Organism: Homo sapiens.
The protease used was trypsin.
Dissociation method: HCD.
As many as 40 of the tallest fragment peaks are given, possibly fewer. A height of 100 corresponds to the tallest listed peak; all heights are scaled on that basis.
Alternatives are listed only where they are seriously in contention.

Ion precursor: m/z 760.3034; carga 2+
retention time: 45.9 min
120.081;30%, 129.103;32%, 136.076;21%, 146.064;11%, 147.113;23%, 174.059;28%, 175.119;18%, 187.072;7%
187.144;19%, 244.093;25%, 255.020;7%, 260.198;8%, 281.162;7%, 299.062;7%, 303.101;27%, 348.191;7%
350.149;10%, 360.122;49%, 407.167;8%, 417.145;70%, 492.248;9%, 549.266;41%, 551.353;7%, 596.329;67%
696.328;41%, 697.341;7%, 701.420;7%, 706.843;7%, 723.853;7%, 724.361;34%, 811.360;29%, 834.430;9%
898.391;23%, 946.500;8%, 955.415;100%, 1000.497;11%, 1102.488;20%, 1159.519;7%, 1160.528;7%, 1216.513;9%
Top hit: (carb)-MEGGFGSDFGGSGSGK (fairly confident)
Chemical formula: C62H90N18O25S
Theoretical neutral mass: 1518.6045 Da
Backbone bonds with an ion: 11 of 15
Protein match: Mitochondrial import inner membrane translocase subunit Tim13 (TIMM13, Q9Y5L4)
Position in protein: 1-16
Peak assignments: 147.11 [y1], 348.19 [y4], 492.25 [y6], 549.27 [y7], 696.33 [y8], 811.36 [y9], 898.39 [y10], 955.42 [y11], 1102.49 [y12], 1159.52 [y13], 1216.51 [y14], 129.10 [y1-H2O], 244.09 [EGG internal], 120.08 [imm. F], 1160.53 [y13 M+1]